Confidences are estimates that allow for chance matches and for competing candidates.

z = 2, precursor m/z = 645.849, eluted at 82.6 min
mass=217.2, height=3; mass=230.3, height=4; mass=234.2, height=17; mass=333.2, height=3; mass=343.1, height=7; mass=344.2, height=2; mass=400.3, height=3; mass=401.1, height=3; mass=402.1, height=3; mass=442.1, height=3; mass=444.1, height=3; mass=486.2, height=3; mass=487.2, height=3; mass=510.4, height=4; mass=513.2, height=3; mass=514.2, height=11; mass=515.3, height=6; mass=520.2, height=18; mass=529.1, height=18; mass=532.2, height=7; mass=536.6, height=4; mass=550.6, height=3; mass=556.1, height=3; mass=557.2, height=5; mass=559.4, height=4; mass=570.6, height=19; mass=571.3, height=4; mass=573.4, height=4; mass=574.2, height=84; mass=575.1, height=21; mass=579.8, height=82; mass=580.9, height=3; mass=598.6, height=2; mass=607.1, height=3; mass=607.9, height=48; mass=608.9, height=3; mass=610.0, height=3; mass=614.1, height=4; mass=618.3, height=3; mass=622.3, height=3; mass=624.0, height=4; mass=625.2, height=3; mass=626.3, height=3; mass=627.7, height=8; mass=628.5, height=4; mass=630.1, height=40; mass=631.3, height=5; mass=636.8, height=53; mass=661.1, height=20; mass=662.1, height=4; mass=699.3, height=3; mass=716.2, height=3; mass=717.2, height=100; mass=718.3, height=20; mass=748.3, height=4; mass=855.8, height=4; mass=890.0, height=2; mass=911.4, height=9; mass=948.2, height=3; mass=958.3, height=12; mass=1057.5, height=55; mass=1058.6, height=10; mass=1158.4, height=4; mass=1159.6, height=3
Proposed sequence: [+229.1629]-LTWSPGSVTN
Assignment confidence: 0.99
Alternative assignments: n/a
Modified residues: a TMT 6/10/11-plex tag on the N-terminus; Calculated mass: 1289.6819 Da; Bonds covered: 7 of 9; From protein: Trinucleotide repeat-containing gene 6A protein (TNRC6A, Q8NDV7); Termini: one end was not made by the enzyme; Residues the ladder does not order: P5-S7
Annotation: b(1) = 343.1, b(2) = 444.1, y(6)-18 = 556.1, y(6)-17 = 557.2, y(6) = 574.2, y(6) 13C = 575.1, b(3) = 630.1, precursor-18(2+) = 636.8, y(7) = 661.1, y(7) 13C = 662.1, b(4)-18 = 699.3, b(4) = 717.2, b(4) 13C = 718.3, y(9) = 948.2, b(7) = 958.3, b(8) = 1057.5, b(8) 13C = 1058.6, b(9) = 1158.4

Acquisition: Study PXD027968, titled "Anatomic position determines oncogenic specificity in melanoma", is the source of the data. Sampled organism(s): Homo sapiens. The sample: strain: WM3918; material: melanoma cells; genotype: CRKL overexpression; extract: anti-V5 immunoprecipitation; multiplexed groups: V5-tagged CRKL bait (6 replicates) and untagged CRKL control (5 replicates). Proteins were cut into peptides with trypsin. MS2 spectra: CID, acquired on Orbitrap Fusion Lumos. Fragments were measured at unit resolution, so match them within 0.5 m/z.